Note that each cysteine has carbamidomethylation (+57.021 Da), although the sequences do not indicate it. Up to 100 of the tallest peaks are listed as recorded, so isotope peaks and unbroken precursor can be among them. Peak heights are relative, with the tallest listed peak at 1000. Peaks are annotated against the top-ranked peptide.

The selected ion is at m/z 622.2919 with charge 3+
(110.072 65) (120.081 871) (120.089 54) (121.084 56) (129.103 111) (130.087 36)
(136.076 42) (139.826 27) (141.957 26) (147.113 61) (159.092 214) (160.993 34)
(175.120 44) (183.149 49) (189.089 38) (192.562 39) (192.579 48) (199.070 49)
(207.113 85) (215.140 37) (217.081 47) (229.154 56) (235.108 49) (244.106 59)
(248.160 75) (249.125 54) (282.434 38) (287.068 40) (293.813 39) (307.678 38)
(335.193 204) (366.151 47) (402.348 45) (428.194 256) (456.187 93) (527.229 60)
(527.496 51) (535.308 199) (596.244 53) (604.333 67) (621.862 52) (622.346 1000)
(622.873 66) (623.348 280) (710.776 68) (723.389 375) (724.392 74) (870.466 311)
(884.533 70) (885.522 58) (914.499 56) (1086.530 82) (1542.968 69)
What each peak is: 120.08 immonium F | 723.39 y7+ | 159.09 y3-H2O++ | 335.19 y3+ | 535.31 y5+ | 129.10 y1-H2O+ | 456.19 b4-H2O+ | 207.11 internal SF-CO | 1086.53 y10+ | 248.16 y2+ | 724.39 y7+ 13C | 604.33 y6-H2O+ | 147.11 y1+ | 527.23 b5-H2O+ | 244.11 internal GW | 121.08 immonium F 13C | 249.13 internal FT | 199.07 internal SE-H2O | 235.11 internal SF | 217.08 internal SE | 189.09 internal TS | 130.09 y1-NH3+
Proposed peptides: {"ETGWASFSEFTSSLSTK": "90%"}
Formula: C83H121N19O30 | Theoretical neutral mass: 1863.8527 Da | Intensity explained: 48% | Backbone bonds with an ion: 6 of 16 | Observed mass: 1863.854 Da

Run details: The sample under study is from Homo sapiens. The sample was digested using trypsin. Fragmentation method: HCD.